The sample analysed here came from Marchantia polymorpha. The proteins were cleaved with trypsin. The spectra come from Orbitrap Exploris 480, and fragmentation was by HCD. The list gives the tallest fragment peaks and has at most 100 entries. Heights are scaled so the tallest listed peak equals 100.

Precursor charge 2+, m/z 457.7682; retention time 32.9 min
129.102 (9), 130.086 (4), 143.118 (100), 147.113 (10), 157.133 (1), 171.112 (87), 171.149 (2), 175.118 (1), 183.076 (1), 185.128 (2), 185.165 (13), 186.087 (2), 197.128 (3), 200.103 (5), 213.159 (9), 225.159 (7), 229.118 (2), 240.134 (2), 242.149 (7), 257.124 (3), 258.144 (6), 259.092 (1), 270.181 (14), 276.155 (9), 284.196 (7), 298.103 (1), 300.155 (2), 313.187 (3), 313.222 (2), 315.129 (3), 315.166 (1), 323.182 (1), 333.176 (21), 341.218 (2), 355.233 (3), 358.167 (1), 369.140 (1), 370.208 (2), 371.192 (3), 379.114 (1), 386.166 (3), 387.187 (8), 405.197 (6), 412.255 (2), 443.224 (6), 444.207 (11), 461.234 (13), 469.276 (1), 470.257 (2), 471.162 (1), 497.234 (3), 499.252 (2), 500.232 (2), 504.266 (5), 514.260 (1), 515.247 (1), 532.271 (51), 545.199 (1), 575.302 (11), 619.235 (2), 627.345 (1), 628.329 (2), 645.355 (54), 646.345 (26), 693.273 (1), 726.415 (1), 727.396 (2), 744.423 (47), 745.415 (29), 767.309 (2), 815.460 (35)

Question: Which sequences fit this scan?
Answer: VAVLAQGEK, 99%

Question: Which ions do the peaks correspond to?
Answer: a2 143.118, b2 171.112, y6 645.355, y5 532.271, y7 744.423, y8 815.460, y3 333.176, b3 270.181, y4 461.234, VL-CO internal 185.165, y4-NH3 444.207, y1 147.113, y1-H2O 129.102, y2 276.155, VL internal 213.159, AVL internal 284.196, y2-H2O 258.144, y4-H2O 443.224, AQ internal 200.103, y1-NH3 130.086, LAQ internal 313.187, QGE internal 315.129, AQGE internal 386.166, AQG internal 257.124, AVLA internal 355.233, LA internal 185.128, y6-NH3 628.329, QG internal 186.087, y7-NH3 727.396, LAQG internal 370.208, VLAQ internal 412.255, y6(2+) 323.182, y5-NH3 515.247, y7-H2O 726.415, y6-H2O 627.345, LA-CO internal 157.133, y3-H2O 315.166, y5-H2O 514.260

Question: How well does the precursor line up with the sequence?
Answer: Expected m/z 457.7689; deviation -1.6 ppm.